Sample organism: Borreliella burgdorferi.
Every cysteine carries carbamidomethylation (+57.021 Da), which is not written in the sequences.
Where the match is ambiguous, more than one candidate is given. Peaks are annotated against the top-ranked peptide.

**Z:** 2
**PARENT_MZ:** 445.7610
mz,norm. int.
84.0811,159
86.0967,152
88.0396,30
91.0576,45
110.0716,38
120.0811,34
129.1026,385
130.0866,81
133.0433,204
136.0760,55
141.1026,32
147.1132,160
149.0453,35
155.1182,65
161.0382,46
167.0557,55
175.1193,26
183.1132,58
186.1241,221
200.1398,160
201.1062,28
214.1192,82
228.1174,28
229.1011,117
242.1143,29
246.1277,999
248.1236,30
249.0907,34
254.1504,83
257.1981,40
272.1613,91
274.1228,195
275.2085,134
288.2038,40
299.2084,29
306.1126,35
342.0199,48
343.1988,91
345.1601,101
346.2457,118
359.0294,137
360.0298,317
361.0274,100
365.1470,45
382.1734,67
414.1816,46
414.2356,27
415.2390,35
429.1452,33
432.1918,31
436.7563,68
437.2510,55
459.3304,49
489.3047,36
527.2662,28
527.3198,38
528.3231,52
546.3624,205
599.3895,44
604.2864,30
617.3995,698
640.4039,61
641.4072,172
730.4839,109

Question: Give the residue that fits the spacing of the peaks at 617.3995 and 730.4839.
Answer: The match is leucine or isoleucine (L/I): gap 113.0844, residue mass 113.0841.

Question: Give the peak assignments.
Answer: 246.13 a_2, 617.40 y_5, 129.10 y_1-H2O, 133.04 a_1, 274.12 b_2, 147.11 y_1, 84.08 immonium K-NH3, 86.10 immonium L/I, 730.48 y_6, 343.20 int. N(deam)KV, 130.09 y_1-NH3, 436.76 precursor-H2O++, 437.25 precursor-NH3++, 489.30 y_4

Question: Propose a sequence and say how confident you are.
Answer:
- CLKN(deam)KVK [good, 95%]